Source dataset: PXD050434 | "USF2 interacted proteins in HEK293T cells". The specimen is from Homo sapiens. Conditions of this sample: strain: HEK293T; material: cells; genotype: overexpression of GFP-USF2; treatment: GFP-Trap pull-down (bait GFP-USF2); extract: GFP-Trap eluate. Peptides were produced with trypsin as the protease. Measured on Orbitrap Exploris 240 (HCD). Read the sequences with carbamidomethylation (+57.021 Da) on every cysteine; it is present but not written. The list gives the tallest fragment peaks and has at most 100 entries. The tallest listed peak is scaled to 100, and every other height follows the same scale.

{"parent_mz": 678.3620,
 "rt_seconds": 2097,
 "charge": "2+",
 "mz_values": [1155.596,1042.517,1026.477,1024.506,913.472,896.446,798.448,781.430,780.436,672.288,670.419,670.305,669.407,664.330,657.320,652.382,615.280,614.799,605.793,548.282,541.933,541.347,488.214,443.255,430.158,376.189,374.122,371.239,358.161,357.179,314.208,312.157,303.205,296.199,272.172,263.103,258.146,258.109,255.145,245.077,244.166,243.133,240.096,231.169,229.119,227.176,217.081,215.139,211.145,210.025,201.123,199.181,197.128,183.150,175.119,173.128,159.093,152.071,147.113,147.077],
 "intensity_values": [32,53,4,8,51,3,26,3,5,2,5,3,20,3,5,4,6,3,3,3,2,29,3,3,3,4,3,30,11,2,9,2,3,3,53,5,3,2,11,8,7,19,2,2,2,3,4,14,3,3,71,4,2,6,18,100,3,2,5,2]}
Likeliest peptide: SLLEDEQGIVPR
Probability correct: 99%
Other candidates: none close
Modifications: none
Calculated monoisotopic mass: 1354.7092 Da
Precursor error: +0.1 ppm
Intensity explained: 86%
Backbone bonds with an ion: 9 of 11
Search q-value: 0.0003
Cleavage: one end was not made by the enzyme
Stretches of unproven order: S1-L2, G8-I9
Matched peaks: 173.128 [a2+], 201.123 [b2+], 272.172 [y2+], 1042.517 [y9+], 913.472 [y8+], 1155.596 [y10+], 371.239 [y3+], 541.347 [y5+], 798.448 [y7+], 669.407 [y6+], 243.133 [int LE], 175.119 [y1+], 215.139 [int LE-CO], 358.161 [int LED], 255.145 [y2-NH3+], 314.208 [b3+], 1024.506 [y9-H2O+], 245.077 [int ED], 780.436 [y7-H2O+], 199.181 [int LL-CO], 652.382 [y6-NH3+], 217.081 [int ED-CO], 227.176 [int LL], 296.199 [b3-H2O+], 430.158 [int DEQG], 374.122 [int EDE], 896.446 [y8-NH3+], 443.255 [b4+], 197.128 [int VP], 258.109 [int EQ], 240.096 [int EQ-H2O]